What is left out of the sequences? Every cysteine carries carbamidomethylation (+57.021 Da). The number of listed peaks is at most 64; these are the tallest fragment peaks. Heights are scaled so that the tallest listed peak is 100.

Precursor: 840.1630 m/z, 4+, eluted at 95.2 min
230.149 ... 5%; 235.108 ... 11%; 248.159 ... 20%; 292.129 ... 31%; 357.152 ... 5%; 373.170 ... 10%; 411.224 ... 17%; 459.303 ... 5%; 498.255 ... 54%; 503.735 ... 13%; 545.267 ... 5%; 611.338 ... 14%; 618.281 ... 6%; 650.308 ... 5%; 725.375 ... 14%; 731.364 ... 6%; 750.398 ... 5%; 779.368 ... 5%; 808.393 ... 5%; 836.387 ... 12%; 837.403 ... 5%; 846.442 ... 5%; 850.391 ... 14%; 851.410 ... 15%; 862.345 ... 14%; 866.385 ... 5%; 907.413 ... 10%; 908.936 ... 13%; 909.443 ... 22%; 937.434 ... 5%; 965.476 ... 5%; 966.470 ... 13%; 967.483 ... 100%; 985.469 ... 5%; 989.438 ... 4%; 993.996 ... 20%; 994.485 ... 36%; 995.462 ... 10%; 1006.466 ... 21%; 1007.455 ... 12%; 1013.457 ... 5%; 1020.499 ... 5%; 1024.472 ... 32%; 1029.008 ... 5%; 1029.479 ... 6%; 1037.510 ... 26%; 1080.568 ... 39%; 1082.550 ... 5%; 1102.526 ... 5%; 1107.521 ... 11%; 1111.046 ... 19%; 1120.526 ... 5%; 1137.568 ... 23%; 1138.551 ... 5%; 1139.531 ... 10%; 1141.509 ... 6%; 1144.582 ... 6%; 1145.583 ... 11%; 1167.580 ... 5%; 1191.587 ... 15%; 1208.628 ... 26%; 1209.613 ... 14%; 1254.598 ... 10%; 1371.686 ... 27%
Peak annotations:
248.16  y2 +TK
411.22  y3 +Y
498.26  y4 +S
611.34  y5 +I
725.38  y6 +N
967.48  y9 +GAN
1080.57  y10 +I
1208.63  y11 +Q
1371.69  y12 +Y
750.40  y13 2+ +K
851.41  y15 2+ +SD
908.94  y16 2+ +D
965.48  y17 2+ +L
994.00  y18 2+ +G
1037.51  y19 2+ +S
1111.05  y20 2+ +F
1167.58  y21 2+ +I
292.13  b2 +YQ
650.31  b5 +KTE
836.39  b6 +W
937.43  b7 +T
1024.47  b8 +S
1137.57  b9 +I
1139.53  b19 2+
230.15  y2-H2O
1191.59  y11-NH3
1029.01  y19-NH3 2+
1102.53  y20-NH3 2+
1006.47  b8-H2O
1007.46  b8-NH3
503.74  b8-H2O 2+
1120.53  b9-NH3
985.47  b17-NH3 2+
808.39  a6
909.44  a7
235.11  internal-FS
357.15  internal-GANN
373.17  internal-SGLD
545.27  internal-KTEW
Peptide candidates:
1. YQKTEWTSIFSGLDSDKYQIGANNISYTK (prob. 0.99)
Chemical formula: C151H225N37O50
Monoisotopic mass: 3356.6201 Da
Mass error: +0.8 ppm
Intensity explained: 75%
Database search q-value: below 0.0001
Order not shown by the fragments: Y1-Q2, K3-E5, S15-D16, G21-N23, T28-K29

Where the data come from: The sample was prepared from Streptococcus mutans serotype C. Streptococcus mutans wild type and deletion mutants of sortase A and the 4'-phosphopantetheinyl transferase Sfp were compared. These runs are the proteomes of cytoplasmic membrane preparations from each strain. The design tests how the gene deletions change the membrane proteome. Sample details: material: cytoplasmic membrane; medium: Terleckyj defined medium; genotype: srtA deletion. Cleaved with trypsin. Spectra were acquired on Q Exactive HF.